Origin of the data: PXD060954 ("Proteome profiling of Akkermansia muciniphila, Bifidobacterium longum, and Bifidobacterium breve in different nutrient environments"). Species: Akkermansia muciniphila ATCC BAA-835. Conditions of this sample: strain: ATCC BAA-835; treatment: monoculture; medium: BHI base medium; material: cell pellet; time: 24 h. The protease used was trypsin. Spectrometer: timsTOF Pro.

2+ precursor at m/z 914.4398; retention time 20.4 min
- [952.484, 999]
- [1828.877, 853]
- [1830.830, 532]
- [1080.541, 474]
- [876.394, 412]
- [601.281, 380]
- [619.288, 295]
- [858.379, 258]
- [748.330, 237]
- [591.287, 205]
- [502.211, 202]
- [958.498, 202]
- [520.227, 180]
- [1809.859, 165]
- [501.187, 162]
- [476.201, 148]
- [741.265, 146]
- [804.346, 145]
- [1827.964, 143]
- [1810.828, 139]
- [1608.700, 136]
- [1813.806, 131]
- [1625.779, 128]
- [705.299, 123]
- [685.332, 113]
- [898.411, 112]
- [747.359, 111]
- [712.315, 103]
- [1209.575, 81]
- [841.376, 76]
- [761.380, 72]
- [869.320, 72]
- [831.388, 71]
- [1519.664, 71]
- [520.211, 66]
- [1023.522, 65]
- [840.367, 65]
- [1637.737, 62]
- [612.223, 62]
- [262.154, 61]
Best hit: TTTTDVEGAPGLFFESR
Confidence: almost certain
Calculated mass: 1826.8687 Da; Error: -2.0 ppm; Backbone bonds with an ion: 8 of 16; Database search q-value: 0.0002; From protein: Prepilin-type N-terminal cleavage/methylation domain-containing protein (Amuc_0745, B2UQ46); Position in protein: 127-143; Measured neutral mass: 1826.865 Da; Specificity: one end was not made by the enzyme; Residues the ladder does not order: T3-D5, P10-L12, F13-E15, S16-R17
What each peak is: {"y2": 262.154, "b5-18": 502.211, "b5": 520.227, "b6-18": 601.281, "b6": 619.288, "y5": 685.332, "b7": 748.330, "b9-18": 858.379, "b9": 876.394, "y8": 952.484, "y9": 1023.522, "y10": 1080.541, "y11": 1209.575, "y15": 1625.779}